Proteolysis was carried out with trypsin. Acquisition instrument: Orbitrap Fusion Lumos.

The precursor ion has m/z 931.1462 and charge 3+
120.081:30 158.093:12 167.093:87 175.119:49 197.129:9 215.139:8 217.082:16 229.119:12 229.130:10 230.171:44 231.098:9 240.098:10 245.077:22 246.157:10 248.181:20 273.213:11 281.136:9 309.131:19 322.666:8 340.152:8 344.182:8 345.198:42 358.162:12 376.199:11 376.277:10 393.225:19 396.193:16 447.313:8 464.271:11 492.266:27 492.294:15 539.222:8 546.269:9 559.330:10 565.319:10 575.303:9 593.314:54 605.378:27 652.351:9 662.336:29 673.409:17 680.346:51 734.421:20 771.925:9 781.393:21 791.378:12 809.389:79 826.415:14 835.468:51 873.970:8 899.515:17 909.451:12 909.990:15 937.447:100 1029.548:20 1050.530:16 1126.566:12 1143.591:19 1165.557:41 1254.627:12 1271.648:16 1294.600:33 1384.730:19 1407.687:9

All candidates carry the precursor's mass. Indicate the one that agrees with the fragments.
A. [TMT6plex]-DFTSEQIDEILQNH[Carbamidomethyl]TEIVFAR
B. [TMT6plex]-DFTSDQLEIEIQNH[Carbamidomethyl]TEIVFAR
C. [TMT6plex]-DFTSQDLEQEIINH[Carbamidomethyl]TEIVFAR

Chosen: A ([TMT6plex]-DFTSEQIDEILQNH[Carbamidomethyl]TEIVFAR). Number of matched b and y ions: 21 for A, 17 for B and 14 for C.

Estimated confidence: fairly high
Peaks accounted for: 120.081 is imm F, 158.093 is y_1-NH3, 175.119 is y_1, 217.082 is int. SE, 229.119 is int. ID, 229.130 is y_2-NH3, 230.171 is tag ion, 231.098 is int. TE, 245.077 is int. DE, 246.157 is y_2, 281.136 is int. NH[Carbamidomethyl]-CO, 309.131 is int. NH[Carbamidomethyl], 340.152 is int. IDE-H2O, 344.182 is int. TEI, 345.198 is b_1, 358.162 is int. IDE, 376.199 is y_3-NH3, 393.225 is y_3, 464.271 is a_2, 492.266 is b_2, 492.294 is y_4, 539.222 is int. NH[Carbamidomethyl]TE, 565.319 is a_3, 575.303 is b_3-H2O, 593.314 is b_3, 605.378 is y_5, 652.351 is a_4, 662.336 is b_4-H2O, 680.346 is b_4, 734.421 is y_6, 781.393 is a_5, 791.378 is b_5-H2O, 809.389 is b_5, 835.468 is y_7, 909.451 is a_6, 937.447 is b_6, 1029.548 is y_8, 1050.530 is b_7, 1126.566 is y_9-NH3, 1143.591 is y_9, 1165.557 is b_8, 1254.627 is y_10-NH3, 1271.648 is y_10, 1294.600 is b_9, 1384.730 is y_11, 1407.687 is b_10